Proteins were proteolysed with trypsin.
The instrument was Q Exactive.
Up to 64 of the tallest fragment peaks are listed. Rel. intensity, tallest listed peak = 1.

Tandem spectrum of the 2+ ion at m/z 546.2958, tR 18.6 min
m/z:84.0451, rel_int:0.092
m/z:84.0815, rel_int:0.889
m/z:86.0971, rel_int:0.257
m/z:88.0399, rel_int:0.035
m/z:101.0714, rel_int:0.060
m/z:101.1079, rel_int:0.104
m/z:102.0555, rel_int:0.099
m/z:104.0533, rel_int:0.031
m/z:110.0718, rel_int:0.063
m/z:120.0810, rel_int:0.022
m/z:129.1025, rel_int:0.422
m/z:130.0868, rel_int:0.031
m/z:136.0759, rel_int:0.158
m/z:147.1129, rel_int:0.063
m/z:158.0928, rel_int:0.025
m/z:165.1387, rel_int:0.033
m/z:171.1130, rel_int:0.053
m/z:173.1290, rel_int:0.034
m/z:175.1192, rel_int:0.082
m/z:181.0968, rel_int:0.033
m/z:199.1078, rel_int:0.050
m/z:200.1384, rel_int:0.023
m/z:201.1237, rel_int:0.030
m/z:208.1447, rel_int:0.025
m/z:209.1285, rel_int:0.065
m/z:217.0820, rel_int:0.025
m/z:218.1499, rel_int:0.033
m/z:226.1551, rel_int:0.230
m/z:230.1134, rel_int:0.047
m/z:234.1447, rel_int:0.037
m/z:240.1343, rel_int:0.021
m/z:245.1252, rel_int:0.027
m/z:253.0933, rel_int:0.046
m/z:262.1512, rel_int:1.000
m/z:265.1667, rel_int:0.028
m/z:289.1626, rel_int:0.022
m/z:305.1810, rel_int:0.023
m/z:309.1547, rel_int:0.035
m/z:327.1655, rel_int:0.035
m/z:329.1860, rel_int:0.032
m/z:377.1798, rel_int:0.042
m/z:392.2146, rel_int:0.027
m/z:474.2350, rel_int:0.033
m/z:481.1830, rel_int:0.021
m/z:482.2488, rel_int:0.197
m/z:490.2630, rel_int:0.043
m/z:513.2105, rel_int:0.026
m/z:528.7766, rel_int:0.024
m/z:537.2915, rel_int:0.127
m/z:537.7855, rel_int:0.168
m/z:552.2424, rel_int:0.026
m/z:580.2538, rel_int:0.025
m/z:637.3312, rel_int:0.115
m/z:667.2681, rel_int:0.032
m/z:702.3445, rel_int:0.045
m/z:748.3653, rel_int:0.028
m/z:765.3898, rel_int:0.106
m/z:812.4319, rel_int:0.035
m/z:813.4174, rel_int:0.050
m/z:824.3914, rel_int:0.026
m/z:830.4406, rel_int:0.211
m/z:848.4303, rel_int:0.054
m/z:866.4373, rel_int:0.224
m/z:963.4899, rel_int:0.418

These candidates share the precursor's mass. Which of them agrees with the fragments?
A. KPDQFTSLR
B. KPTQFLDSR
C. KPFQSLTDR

Answer: B (KPTQFLDSR).

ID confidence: almost certain, 99%
Fragment annotation: 262.1512 y2, 84.0815 K-NH3 immonium, 963.4899 y8, 86.0971 L/I immonium, 226.1551 b2, 866.4373 y7, 830.4406 b7, 482.2488 y8^2, 537.7855 precursor-NH3^2, 537.2915 precursor-H2O^2, 637.3312 y5, 765.3898 y6, 101.1079 a1, 84.0451 Q-NH3 immonium, 175.1192 y1, 209.1285 b2-NH3, 101.0714 Q immonium, 848.4303 y7-H2O, 171.1130 internal PT-CO, 813.4174 b7-NH3, 199.1078 internal PT, 230.1134 internal TQ, 702.3445 internal PTQFLD, 490.2630 y4, 377.1798 y3, 812.4319 b7-H2O, 327.1655 internal PTQ, 309.1547 internal PTQ-H2O, 88.0399 D immonium, 181.0968 internal PT-H2O, 474.2350 internal PTQF, 748.3653 y6-NH3, 245.1252 y2-NH3, 208.1447 b2-H2O, 158.0928 y1-NH3, 120.0810 F immonium